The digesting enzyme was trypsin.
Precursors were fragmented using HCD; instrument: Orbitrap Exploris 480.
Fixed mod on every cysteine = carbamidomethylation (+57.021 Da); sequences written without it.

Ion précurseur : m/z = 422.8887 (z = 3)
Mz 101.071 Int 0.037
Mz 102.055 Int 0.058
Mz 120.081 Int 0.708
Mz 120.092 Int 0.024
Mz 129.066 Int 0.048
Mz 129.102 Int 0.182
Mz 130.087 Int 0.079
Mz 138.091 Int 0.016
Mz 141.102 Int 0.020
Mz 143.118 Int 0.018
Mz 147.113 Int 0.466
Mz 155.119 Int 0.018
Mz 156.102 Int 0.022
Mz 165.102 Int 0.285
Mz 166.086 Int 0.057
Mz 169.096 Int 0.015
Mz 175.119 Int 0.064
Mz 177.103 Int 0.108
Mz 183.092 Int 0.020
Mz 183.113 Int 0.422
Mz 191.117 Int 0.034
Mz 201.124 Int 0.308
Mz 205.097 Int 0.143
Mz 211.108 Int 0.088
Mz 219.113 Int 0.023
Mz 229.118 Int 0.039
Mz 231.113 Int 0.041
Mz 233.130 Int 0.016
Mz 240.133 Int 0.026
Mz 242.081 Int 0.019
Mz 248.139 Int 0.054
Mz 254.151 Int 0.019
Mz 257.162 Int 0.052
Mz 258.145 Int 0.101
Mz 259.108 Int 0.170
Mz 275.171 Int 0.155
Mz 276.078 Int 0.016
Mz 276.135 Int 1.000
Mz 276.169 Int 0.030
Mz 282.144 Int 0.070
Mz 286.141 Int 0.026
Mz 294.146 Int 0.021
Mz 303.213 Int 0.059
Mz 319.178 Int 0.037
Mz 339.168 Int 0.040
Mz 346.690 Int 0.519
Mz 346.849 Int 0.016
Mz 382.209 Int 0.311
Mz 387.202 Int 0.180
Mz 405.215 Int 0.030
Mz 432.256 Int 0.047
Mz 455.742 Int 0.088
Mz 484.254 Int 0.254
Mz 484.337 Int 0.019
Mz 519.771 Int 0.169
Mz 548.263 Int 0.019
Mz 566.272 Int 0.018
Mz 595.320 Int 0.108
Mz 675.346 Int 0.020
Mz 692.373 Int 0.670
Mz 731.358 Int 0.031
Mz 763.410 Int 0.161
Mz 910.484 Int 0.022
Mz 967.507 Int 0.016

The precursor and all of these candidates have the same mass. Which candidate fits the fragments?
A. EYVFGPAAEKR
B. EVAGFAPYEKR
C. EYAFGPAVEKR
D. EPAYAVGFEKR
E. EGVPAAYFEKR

Answer: B

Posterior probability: 0.99
What each peak is:
mz,ion
175.119,y1+
303.213,y2+
432.256,y3+
595.320,y4+
692.373,y5+
346.690,y5++
763.410,y6+
382.209,y6++
910.484,y7+
455.742,y7++
967.507,y8+
484.254,y8++
519.771,y9++
346.849,y9+++
229.118,b2+
675.346,y5-NH3+
211.108,b2-H2O+
282.144,b3-H2O+
339.168,b4-H2O+
102.055,a1+
201.124,a2+
101.071,internal AG-CO
129.066,internal AG
141.102,internal AP-CO
169.096,internal AP
177.103,internal GF-CO
191.117,internal FA-CO
205.097,internal GF
219.113,internal FA
240.133,internal EK-H2O
258.145,internal EK
276.135,internal AGF
120.081,imm(F)